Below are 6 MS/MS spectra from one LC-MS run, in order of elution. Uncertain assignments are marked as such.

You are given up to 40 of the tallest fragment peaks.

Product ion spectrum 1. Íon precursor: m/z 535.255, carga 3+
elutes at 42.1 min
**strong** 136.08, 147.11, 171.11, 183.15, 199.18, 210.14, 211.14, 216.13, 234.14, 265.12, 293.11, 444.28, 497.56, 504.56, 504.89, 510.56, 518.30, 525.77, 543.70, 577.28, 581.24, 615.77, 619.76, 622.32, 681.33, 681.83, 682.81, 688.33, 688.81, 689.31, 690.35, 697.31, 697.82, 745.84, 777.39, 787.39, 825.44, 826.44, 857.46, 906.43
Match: IPPLQADKEDPISK and an iron(III) ion in place of three protons (+52.911 Da), position not fixed by the fragments - 40%
Fragment assignments: y1 at 147.11; a2 at 183.15; b2 at 211.14; y2-H2O at 216.13; y2 at 234.14; y4 at 444.28; y13 3+ at 497.56; y12 2+ at 697.31; y13 2+ at 745.84

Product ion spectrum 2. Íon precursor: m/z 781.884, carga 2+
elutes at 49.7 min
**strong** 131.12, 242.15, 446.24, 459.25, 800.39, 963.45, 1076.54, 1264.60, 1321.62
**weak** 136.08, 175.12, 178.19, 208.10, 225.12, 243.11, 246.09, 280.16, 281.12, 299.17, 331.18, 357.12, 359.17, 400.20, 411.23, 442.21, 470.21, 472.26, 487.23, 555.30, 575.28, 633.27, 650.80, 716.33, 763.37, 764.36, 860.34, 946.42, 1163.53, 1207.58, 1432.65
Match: LQGGMLYPQESPSR - 99%
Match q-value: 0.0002 | Cleavage: one end was not made by the enzyme
Fragment assignments: immonium Y at 136.08; y1 at 175.12; b2-NH3 at 225.12; b2 at 242.15; QGG internal at 243.11; GGM internal at 246.09; b3 at 299.17; GGML internal at 359.17; y4 at 446.24; b5-NH3 at 470.21; b5 at 487.23; y5 at 575.28; y13-H2O 2+ at 716.33; b7 at 763.37; y7 at 800.39; y8-NH3 at 946.42; y8 at 963.45; y9 at 1076.54; y10 at 1207.58; y11 at 1264.60; y12 at 1321.62; y13-NH3 at 1432.65

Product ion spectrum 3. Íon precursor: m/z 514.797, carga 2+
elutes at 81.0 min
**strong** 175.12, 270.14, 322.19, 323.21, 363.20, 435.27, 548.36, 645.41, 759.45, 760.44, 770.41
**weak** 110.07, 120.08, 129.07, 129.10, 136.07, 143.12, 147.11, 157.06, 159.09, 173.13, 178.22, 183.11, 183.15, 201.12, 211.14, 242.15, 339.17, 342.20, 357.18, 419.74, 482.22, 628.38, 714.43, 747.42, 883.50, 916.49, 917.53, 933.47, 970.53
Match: S[Dehydrated]SLNPILFR - 45%; else SS[Dehydrated]LNPILFR - 45%
Localization is not certain.
Fragment assignments, taking the likeliest candidate: immonium F at 120.08; a2 at 129.07; b2 at 157.06; SL-CO internal at 173.13; y1 at 175.12; SL-H2O internal at 183.11; PI-CO internal at 183.15; SL internal at 201.12; PI internal at 211.14; a3 at 242.15; b3 at 270.14; y2 at 322.19; y5 2+ at 323.21; y3 at 435.27; y4 at 548.36; y5-NH3 at 628.38; y5 at 645.41; y6 at 759.45

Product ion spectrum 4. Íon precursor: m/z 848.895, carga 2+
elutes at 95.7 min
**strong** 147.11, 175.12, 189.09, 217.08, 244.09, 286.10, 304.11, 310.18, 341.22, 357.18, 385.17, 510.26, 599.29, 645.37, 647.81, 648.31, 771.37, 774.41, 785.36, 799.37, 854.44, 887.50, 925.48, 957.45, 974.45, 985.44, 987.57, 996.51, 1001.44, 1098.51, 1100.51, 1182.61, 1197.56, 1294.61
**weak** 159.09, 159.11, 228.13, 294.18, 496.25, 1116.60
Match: SESVPPVTDW[Dioxidation]AWYK - 50%; else SESVPPVTDWAW[Dioxidation]YK - 30%
Localization is not certain.
Fragment assignments, taking the likeliest candidate: y1 at 147.11; immonium W at 159.09; a2 at 189.09; b2 at 217.08; b3-H2O at 286.10; VPP internal at 294.18; b3 at 304.11; y2 at 310.18; b4-H2O at 385.17; y3 at 496.25; PPVTD internal at 510.26; y9 2+ at 599.29; y10 2+ at 647.81; y10 2+ M+1 at 648.31; y5 at 785.36; y7 at 1001.44; y8 at 1100.51; y9 at 1197.56; y10 at 1294.61

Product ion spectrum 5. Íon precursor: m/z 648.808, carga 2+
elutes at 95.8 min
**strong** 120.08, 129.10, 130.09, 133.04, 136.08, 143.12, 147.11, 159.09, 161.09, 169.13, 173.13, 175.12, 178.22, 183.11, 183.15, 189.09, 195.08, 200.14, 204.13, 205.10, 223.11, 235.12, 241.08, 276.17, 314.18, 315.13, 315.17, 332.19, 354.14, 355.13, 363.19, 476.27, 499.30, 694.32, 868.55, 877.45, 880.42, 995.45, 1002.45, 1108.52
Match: TSLDW[Dioxidation]WITDK - 45%; else TSLDWW[Dioxidation]ITDK - 45%
Localization is not certain.
Fragment assignments, taking the likeliest candidate: y1-H2O at 129.10; y1-NH3 at 130.09; y1 at 147.11; immonium W at 159.09; a2 at 161.09; b2 at 189.09; y3 at 363.19; y4 at 476.27; y6 at 880.42; y7 at 995.45; y8 at 1108.52

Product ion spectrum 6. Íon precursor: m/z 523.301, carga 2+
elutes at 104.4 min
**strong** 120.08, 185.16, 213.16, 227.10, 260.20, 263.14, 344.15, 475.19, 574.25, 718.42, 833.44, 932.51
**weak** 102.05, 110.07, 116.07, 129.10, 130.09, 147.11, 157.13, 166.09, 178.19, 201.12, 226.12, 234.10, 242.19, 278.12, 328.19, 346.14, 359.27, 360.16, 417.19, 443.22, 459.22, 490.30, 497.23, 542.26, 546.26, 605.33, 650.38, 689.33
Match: LVDLDMVLK - 99%
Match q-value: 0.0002 | Cleavage: one end was not made by the enzyme
Fragment assignments: y1-H2O at 129.10; y1-NH3 at 130.09; y1 at 147.11; a2 at 185.16; b2 at 213.16; y2-H2O at 242.19; y2 at 260.20; b3 at 328.19; DLD internal at 344.15; DMV internal at 346.14; y3 at 359.27; LDM internal at 360.16; LDMV internal at 459.22; DLDM internal at 475.19; y4 at 490.30; y5 at 605.33; y6 at 718.42; y7 at 833.44; y8 at 932.51

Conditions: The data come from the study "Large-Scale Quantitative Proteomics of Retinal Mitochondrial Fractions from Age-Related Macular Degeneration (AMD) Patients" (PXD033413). The sample was sourced from Homo sapiens. The peptides come from proteins digested with trypsin. The mass spectrometer used for acquisition was Orbitrap Fusion Lumos.